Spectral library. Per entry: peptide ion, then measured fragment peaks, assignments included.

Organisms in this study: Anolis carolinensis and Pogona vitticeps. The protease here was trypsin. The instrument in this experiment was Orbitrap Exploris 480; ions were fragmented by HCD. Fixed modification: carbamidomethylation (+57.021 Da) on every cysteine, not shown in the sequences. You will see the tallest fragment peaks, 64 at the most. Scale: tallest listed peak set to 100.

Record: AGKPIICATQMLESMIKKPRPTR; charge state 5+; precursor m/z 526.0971
[119.082, 19]
[129.103, 50]
[133.043, 29] [C(cam) immonium]
[175.119, 16] [y1]
[201.687, 13]
[206.292, 13]
[226.092, 43]
[226.118, 21]
[230.114, 31] [internal TQ]
[254.187, 15]
[441.783, 23] [y7^2+]
[467.301, 39] [b5]
[529.632, 16] [y13^3+]
[529.972, 28]
[563.851, 31] [y9^2+]
[566.319, 17]
[566.648, 78]
[580.385, 53] [b6]
[605.996, 19] [y15^3+]
[607.371, 59] [y10^2+]
[624.014, 23]
[629.689, 19] [y16^3+]
[671.888, 100] [y11^2+]
[677.020, 17]
[728.427, 54] [y12^2+]
[728.925, 66] [y12^2+ isotope]
[793.947, 67] [y13^2+]
[794.446, 80] [y13^2+ isotope]
[794.964, 30]
[811.446, 16] [b8]
[849.956, 16]
[1409.748, 12]
[1419.527, 13]
[1739.583, 13]
Posterior probability: 99%

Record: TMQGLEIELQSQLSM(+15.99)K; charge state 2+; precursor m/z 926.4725
[110.072, 34]
[120.082, 30]
[127.087, 54]
[129.103, 100] [y1-H2O]
[130.087, 21] [y1-NH3]
[136.076, 54]
[138.055, 21]
[147.115, 18] [y1]
[155.082, 29]
[157.098, 43]
[171.078, 18]
[175.120, 25]
[186.088, 35] [internal QG]
[201.124, 19] [internal LS]
[205.102, 71] [a2]
[215.141, 17] [internal LE-CO]
[226.089, 38]
[226.121, 35]
[233.097, 45] [b2]
[243.135, 17] [internal LE]
[260.107, 23] [internal MQ]
[294.148, 24] [y2]
[299.173, 29] [internal QGL]
[361.155, 33] [b3]
[381.183, 57] [y3]
[411.188, 34]
[418.179, 36] [b4]
[429.216, 18]
[494.264, 32] [y4]
[503.261, 22]
[622.326, 26] [y5]
[642.296, 24] [b6-H2O]
[645.358, 34] [y6-CH4SO]
[660.298, 28] [b6]
[709.353, 62] [y6]
[756.383, 21]
[769.408, 20]
[773.420, 24] [y7-CH4SO]
[801.415, 33] [y14-H2O^2+]
[820.392, 32] [y7-NH3]
[837.419, 48] [y7]
[884.414, 17] [b8-H2O]
[886.501, 36] [y8-CH4SO]
[917.474, 18] [prec-H2O^2+]
[920.456, 25]
[950.495, 75] [y8]
[997.534, 20]
[1015.547, 75] [y9-CH4SO]
[1061.536, 20] [y9-H2O]
[1079.546, 94] [y9]
[1080.537, 35]
[1096.551, 18]
[1128.628, 48] [y10-CH4SO]
[1161.584, 18]
[1169.604, 18]
[1192.619, 75] [y10]
[1193.641, 29]
[1223.624, 17]
[1257.669, 49] [y11-CH4SO]
[1321.676, 85] [y11]
[1427.785, 41] [y13-CH4SO]
[1434.747, 17] [y12]
[1491.781, 35] [y13]
[1619.014, 17]
Posterior probability: 99%

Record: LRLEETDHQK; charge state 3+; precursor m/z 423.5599
[110.072, 74] [H immonium]
[129.067, 17]
[129.103, 100] [y1-H2O]
[130.087, 23] [y1-NH3]
[136.088, 13]
[143.119, 70]
[147.114, 19] [y1]
[171.114, 20]
[175.120, 33]
[206.620, 17] [y3^2+]
[226.094, 21]
[242.669, 18]
[253.167, 42] [b2-NH3]
[257.161, 21] [y2-H2O]
[258.146, 27] [y2-NH3]
[270.193, 35] [b2]
[275.170, 15] [y2]
[310.134, 18]
[405.878, 13]
[412.229, 30] [y3]
[417.558, 24] [prec-H2O^3+]
[442.221, 30]
[483.758, 17]
[484.324, 22] [a4]
[499.737, 26]
[512.322, 69] [b4]
[515.277, 17]
[525.291, 31]
[527.253, 31] [y4]
[549.076, 12]
[550.266, 44]
[561.780, 16] [b9^2+]
[562.291, 15]
[566.303, 14]
[570.783, 18]
[571.818, 25]
[628.310, 16] [y5]
[641.365, 50] [b5]
[757.363, 16]
[857.439, 27] [b7]
[984.028, 15]
[1019.319, 13]
Posterior probability: 99%